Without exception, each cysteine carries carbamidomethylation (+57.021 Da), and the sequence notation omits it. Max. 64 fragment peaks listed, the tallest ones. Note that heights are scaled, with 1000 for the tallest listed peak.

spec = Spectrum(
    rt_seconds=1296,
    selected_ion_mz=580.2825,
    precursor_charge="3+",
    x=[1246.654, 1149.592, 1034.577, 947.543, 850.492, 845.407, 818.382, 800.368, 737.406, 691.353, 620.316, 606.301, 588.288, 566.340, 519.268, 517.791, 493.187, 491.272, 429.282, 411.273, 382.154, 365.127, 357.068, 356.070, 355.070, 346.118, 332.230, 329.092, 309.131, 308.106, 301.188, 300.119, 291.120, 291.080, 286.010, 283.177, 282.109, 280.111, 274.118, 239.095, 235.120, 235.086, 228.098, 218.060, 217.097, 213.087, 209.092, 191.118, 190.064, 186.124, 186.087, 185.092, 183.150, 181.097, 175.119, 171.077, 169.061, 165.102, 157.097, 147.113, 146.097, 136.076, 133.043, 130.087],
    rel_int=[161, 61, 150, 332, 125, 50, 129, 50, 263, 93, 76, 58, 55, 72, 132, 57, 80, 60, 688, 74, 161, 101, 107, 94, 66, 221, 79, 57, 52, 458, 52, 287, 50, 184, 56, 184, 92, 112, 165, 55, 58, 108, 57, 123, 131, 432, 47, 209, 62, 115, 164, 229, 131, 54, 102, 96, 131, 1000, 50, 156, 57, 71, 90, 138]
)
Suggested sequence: FCGQPDSPLGNHPGKK (prob. 99%)
Elemental formula: C75H115N23O23S | Precursor error: -0.0 ppm | Explained intensity: 45% | Backbone bonds with an ion: 12 of 15 | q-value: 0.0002 | Protein: Complement C1r subcomponent (C1R, F6Z5L1) | Species: Equus caballus | Residues the ladder does not order: F1-C2, G10-N11, G14-K15
Annotated peaks: y4 at 429.282 | b2 at 308.106 | y9 at 947.543 | PDS internal at 300.119 | y7 at 737.406 | CGQ internal at 346.118 | PGK internal at 283.177 | y12 at 1246.654 | y1 at 147.113 | y10 at 1034.577 | y1-NH3 at 130.087 | PLGNH internal at 519.268 | y8 at 850.492 | a2 at 280.111 | b3 at 365.127 | PDS-H2O internal at 282.109 | immonium C(cam) at 133.043 | b4 at 493.187 | y3 at 332.230 | y4-H2O at 411.273 | y5 at 566.340 | y11 at 1149.592 | y10 2+ at 517.791 | GNH internal at 309.131

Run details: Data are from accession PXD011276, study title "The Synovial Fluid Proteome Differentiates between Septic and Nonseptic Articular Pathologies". Species: Equus caballus. Protein cleavage by trypsin. The peptides were measured on Q Exactive.